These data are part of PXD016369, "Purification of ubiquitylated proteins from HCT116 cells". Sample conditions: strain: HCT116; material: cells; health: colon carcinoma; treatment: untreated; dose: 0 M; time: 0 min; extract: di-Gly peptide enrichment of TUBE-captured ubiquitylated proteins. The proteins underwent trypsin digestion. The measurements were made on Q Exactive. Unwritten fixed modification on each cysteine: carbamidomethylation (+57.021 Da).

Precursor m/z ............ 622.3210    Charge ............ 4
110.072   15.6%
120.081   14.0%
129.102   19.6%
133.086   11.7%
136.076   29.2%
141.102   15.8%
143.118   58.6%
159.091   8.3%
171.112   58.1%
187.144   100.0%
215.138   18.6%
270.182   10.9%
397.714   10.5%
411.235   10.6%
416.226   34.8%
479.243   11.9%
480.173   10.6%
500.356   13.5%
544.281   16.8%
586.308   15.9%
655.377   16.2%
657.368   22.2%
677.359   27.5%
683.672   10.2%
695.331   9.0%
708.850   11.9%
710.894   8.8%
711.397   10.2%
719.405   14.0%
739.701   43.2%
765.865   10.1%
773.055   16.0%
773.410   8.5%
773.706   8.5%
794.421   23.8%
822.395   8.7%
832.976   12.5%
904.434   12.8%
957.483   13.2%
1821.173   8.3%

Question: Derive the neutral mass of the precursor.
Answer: Computed: 2485.255 Da. Method: (m/z − 1.00728) × 4.

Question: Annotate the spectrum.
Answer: 416.226 = y4; 544.281 = y5; 657.368 = y6; 794.421 = y7; 397.714 = y7^2; 957.483 = y8; 479.243 = y8^2; 586.308 = y10^2; 765.865 = y13^2; 822.395 = y14^2; 683.672 = y16^3; 739.701 = y18^3; 171.112 = b2; 270.182 = b3; 708.850 = b12^2; 143.118 = a2; 187.144 = int(TI-CO); 215.138 = int(TI); 411.235 = int(PAK(+114.04)); 110.072 = Imm-H; 136.076 = Imm-Y

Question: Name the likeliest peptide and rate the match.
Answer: AVVPAK(+114.04)YLDEDTIYHLQPSGR (0.99)